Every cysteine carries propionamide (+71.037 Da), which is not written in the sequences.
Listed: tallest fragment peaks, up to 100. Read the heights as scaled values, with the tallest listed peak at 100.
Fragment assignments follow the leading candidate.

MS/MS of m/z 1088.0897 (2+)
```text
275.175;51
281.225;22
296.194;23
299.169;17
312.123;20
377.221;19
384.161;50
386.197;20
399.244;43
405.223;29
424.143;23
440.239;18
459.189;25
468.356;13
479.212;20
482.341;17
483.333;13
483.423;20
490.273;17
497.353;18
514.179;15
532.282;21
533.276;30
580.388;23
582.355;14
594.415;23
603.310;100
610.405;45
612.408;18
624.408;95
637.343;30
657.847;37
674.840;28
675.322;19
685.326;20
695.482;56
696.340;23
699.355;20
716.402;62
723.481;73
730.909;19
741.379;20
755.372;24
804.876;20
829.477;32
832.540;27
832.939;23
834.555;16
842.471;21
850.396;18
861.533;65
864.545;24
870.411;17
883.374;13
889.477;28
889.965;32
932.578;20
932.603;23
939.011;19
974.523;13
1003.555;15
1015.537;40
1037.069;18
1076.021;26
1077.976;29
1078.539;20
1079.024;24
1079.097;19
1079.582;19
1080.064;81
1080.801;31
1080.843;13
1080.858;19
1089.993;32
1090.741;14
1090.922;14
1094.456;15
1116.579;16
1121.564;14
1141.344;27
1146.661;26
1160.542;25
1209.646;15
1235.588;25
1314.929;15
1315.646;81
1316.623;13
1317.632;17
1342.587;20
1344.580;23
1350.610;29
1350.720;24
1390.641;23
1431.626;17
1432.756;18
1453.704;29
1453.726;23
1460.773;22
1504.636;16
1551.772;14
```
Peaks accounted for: 275.175 (y2), 299.169 (b4), 386.197 (y3-H2O), 532.282 (y4), 603.310 (y5), 624.408 (b7), 695.482 (a8), 699.355 (y6-NH3), 716.402 (y6), 723.481 (b8), 829.477 (y7), 832.939 (y15++), 889.477 (y16++), 939.011 (y17++), 974.523 (y18++), 1079.097 (prec-H2O++), 1079.582 (prec-NH3++), 1315.646 (y12), 1551.772 (y14)
Possible identities:
1. GLGAVILVHAENGDLIAQEQK	confident
Formula: C95H159N27O31; Mass error: -2.2 ppm; Share of listed intensity explained: 29%; Cleavages seen: 12 of 20; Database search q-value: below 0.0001; Source protein: Dihydropyrimidinase-related protein 1 (CRMP1, Q14194); Protein's organism: Homo sapiens; Measured neutral mass: 2174.165 Da; Stretches of unproven order: G1-G3, A10-D14, Q18-E19, Q20-K21

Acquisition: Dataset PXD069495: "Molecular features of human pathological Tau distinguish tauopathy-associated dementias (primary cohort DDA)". Sample species: Homo sapiens. The sample: material: cerebral cortex; clinical group: chronic traumatic encephalopathy; extract: sarkosyl-insoluble fraction. Enzymatic digestion was performed using trypsin. The spectra were recorded on timsTOF Pro.